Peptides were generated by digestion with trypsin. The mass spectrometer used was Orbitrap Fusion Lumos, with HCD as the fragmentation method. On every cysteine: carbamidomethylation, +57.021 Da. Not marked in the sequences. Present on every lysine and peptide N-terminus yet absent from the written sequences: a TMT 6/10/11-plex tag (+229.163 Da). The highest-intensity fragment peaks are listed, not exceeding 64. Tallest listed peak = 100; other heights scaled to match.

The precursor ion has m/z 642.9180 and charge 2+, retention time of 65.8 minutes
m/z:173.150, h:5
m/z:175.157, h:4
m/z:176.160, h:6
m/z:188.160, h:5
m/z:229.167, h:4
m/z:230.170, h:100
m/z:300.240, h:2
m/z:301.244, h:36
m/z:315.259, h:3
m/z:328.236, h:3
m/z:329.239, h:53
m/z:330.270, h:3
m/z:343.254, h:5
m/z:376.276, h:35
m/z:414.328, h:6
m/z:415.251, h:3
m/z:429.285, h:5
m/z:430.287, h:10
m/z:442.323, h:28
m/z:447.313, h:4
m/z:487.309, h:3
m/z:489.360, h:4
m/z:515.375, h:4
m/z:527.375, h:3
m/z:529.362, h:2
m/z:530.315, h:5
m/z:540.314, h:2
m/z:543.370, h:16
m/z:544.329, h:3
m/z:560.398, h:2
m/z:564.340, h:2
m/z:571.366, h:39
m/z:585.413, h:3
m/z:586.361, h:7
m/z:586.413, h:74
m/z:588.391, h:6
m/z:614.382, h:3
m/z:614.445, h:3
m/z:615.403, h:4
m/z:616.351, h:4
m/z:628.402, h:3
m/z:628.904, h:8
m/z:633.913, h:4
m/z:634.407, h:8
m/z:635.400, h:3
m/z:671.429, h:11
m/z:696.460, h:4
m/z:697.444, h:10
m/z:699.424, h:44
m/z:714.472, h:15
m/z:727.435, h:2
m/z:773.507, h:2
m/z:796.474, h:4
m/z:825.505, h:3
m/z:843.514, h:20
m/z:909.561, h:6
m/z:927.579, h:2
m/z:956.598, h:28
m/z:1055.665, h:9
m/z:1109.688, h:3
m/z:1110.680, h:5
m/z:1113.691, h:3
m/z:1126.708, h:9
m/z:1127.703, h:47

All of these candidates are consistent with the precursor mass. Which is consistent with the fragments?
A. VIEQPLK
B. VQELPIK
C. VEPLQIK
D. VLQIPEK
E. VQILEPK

Candidate A. For the b and y ions, the match counts are 12 for A, 9 for B, 6 for C, 6 for D and 4 for E.

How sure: confident
Peak labels:
- intact tag, 230.170
- y3, 586.413
- b1, 329.239
- b4, 699.424
- b3, 571.366
- a1, 301.244
- y1, 376.276
- b2, 442.323
- y6, 956.598
- y5, 843.514
- a3, 543.370
- y4, 714.472
- a4, 671.429
- y4-NH3, 697.444
- p-NH3++, 634.407
- b6, 909.561
- a2, 414.328
- y2, 489.360
- p-H2O++, 633.913
- y4-H2O, 696.460
- b5, 796.474
- y5-H2O, 825.505